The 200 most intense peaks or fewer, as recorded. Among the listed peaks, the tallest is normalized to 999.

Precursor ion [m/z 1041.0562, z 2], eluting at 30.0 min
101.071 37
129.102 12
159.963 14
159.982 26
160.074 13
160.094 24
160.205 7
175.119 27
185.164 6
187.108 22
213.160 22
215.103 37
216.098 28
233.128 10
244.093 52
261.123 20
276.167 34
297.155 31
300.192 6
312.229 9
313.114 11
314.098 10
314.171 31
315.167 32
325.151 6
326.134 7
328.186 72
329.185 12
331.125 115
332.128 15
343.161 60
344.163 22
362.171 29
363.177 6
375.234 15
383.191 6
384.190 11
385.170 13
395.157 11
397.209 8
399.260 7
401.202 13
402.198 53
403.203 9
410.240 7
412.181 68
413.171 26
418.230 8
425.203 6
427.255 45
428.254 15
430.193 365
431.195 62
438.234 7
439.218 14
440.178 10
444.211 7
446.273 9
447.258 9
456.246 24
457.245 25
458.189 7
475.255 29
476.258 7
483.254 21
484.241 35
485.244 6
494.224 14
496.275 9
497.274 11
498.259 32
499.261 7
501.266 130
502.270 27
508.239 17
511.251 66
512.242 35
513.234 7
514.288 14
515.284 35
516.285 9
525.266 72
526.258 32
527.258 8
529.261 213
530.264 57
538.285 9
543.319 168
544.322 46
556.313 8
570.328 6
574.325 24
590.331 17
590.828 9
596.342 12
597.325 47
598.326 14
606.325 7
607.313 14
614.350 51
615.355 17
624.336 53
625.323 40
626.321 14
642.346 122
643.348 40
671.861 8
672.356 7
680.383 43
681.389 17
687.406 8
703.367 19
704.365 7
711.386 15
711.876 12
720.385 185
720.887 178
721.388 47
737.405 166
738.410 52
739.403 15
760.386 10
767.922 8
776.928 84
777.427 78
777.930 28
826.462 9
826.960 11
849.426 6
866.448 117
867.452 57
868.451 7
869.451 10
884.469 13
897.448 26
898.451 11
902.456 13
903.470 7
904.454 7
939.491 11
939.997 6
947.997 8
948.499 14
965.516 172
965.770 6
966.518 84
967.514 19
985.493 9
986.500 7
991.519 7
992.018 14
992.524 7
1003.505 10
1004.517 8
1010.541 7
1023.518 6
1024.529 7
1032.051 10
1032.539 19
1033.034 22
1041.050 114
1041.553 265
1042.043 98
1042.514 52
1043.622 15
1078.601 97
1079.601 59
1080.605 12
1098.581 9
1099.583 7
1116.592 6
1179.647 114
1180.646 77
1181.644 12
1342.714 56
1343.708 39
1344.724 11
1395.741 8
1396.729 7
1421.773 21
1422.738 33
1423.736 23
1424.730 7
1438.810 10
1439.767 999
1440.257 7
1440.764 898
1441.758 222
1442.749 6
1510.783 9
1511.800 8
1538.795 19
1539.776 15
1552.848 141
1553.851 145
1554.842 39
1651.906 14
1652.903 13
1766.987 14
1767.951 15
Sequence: VSQDVLPYTIVEGHPAVTR 99%
Monoisotopic mass: 2080.0953 Da
Precursor mass error: +1.2 ppm
Cleavages seen: 18 of 18
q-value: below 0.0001
Protein: Acyl-[acyl-carrier-protein]--UDP-N-acetylglucosamine O-acyltransferase (lpxA, B2ULY0)
Location: 172-190
Order not fixed by the main ion series: none
Fragment ions: {"175.119": "y1", "276.167": "y2", "375.234": "y3", "446.273": "y4", "680.383": "y6", "737.405": "y7", "866.448": "y8", "965.516": "y9", "1078.601": "y10", "1179.647": "y11", "590.331": "y11(2+)", "1342.714": "y12", "671.861": "y12(2+)", "1439.767": "y13", "720.385": "y13(2+)", "1552.848": "y14", "776.928": "y14(2+)", "1651.906": "y15", "826.462": "y15(2+)", "947.997": "y17(2+)", "991.519": "y18(2+)", "187.108": "b2", "315.167": "b3", "430.193": "b4", "529.261": "b5", "642.346": "b6", "739.403": "b7", "902.456": "b8", "1003.505": "b9", "1116.592": "b10", "1538.795": "b14", "903.470": "b17(2+)", "849.426": "y8-NH3", "1422.738": "y13-NH3", "711.386": "y13-H2O(2+)", "711.876": "y13-NH3(2+)", "767.922": "y14-H2O(2+)", "939.491": "y17-NH3(2+)", "297.155": "b3-H2O", "412.181": "b4-H2O", "413.171": "b4-NH3", "511.251": "b5-H2O", "624.336": "b6-H2O", "625.323": "b6-NH3", "985.493": "b9-H2O", "1098.581": "b10-H2O", "402.198": "a4", "501.266": "a5", "614.350": "a6", "1510.783": "a14", "1032.051": "parent-H2O(2+)", "1032.539": "parent-NH3(2+)", "1041.050": "parent(2+)", "185.164": "VL-CO internal", "213.160": "VL internal", "215.103": "DV internal", "216.098": "SQ internal", "233.128": "PY-CO internal", "244.093": "QD internal", "261.123": "PY internal", "313.114": "SQD-H2O internal", "328.186": "DVL internal", "331.125": "SQD internal", "343.161": "QDV internal", "344.163": "PYT-H2O internal", "362.171": "PYT internal", "363.177": "GHPA internal", "456.246": "QDVL internal", "475.255": "LPYT internal", "574.325": "PYTIV internal", "703.367": "PYTIVE internal", "101.071": "imm(Q)", "332.128": "SQD internal M+1", "403.203": "a4 M+1", "431.195": "b4 M+1", "476.258": "LPYT internal M+1", "502.270": "a5 M+1", "530.264": "b5 M+1", "590.828": "y11(2+) M+1", "615.355": "a6 M+1", "626.321": "b6-NH3 M+1", "643.348": "b6 M+1", "681.389": "y6 M+1", "704.365": "PYTIVE internal M+1", "720.887": "y13(2+) M+1", "721.388": "y13(2+) M+2", "738.410": "y7 M+1", "777.427": "y14(2+) M+1", "777.930": "y14(2+) M+2", "826.960": "y15(2+) M+1", "867.452": "y8 M+1", "868.451": "y8 M+2", "939.997": "y17-NH3(2+) M+1", "948.499": "y17(2+) M+1", "966.518": "y9 M+1", "967.514": "y9 M+2", "986.500": "b9-H2O M+1", "992.018": "y18(2+) M+1", "992.524": "y18(2+) M+2", "1004.517": "b9 M+1", "1033.034": "parent-NH3(2+) M+1", "1041.553": "parent(2+) M+1", "1079.601": "y10 M+1", "1080.605": "y10 M+2", "1099.583": "b10-H2O M+1", "1180.646": "y11 M+1", "1181.644": "y11 M+2", "1343.708": "y12 M+1", "1423.736": "y13-NH3 M+1", "1424.730": "y13-NH3 M+2", "1440.764": "y13 M+1", "1441.758": "y13 M+2", "1442.749": "y13 M+3", "1553.851": "y14 M+1", "1554.842": "y14 M+2", "1652.903": "y15 M+1"}

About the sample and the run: Taxon: Akkermansia muciniphila ATCC BAA-835. Sample details: strain: MucT (ATCC BAA-835); material: cells; medium: basal medium; treatment: vehicle control; time: 21 h. The digestion used trypsin. Note that the data were acquired on Orbitrap Exploris 480 with HCD fragmentation.